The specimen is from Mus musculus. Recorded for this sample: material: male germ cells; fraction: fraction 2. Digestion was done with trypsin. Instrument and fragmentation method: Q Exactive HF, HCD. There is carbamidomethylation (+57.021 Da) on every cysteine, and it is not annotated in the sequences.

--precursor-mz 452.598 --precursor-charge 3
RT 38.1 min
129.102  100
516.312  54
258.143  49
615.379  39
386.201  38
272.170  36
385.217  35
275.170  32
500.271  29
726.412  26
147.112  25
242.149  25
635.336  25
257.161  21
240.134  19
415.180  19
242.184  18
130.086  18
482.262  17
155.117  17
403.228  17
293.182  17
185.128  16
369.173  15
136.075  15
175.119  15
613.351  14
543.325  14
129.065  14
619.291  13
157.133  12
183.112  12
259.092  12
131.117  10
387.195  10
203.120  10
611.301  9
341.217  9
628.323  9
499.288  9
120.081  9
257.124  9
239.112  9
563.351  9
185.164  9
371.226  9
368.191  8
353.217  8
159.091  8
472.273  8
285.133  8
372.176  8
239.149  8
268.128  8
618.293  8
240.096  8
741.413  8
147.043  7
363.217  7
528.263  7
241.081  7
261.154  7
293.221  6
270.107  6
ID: LKEEIQVLQQK (99%)
PTMs: none; Formula: C60H106N16O19; Monoisotopic mass: 1354.7820 Da; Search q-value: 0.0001
Peak identities:
129.102  100 = y1-H2O
516.312  54 = y4
258.143  49 = y2-NH3
615.379  39 = y5
386.201  38 = y3-NH3
272.170  36 = ?
385.217  35 = y3-H2O
275.170  32 = y2
500.271  29 = b4
726.412  26 = y6-NH3
147.112  25 = y1
242.149  25 = ?
635.336  25 = ?
257.161  21 = y2-H2O
240.134  19 = ?
415.180  19 = ?
242.184  18 = b2
130.086  18 = y1-NH3
482.262  17 = b4-H2O
155.117  17 = ?
403.228  17 = y3
293.182  17 = ?
185.128  16 = ?
369.173  15 = ?
136.075  15 = ?
175.119  15 = ?
613.351  14 = b5
543.325  14 = ?
129.065  14 = ?
619.291  13 = ?
157.133  12 = ?
183.112  12 = ?
259.092  12 = ?
131.117  10 = ?
387.195  10 = ?
203.120  10 = ?
611.301  9 = ?
341.217  9 = internal IQV
628.323  9 = ?
499.288  9 = y4-NH3
120.081  9 = ?
257.124  9 = ?
239.112  9 = ?
563.351  9 = ?
185.164  9 = ?
371.226  9 = b3
368.191  8 = ?
353.217  8 = b3-H2O
159.091  8 = ?
472.273  8 = a4
285.133  8 = ?
372.176  8 = internal EEI
239.149  8 = ?
268.128  8 = ?
618.293  8 = ?
240.096  8 = ?
741.413  8 = b6
147.043  7 = ?
363.217  7 = ?
528.263  7 = ?
241.081  7 = ?
261.154  7 = ?
293.221  6 = ?
270.107  6 = ?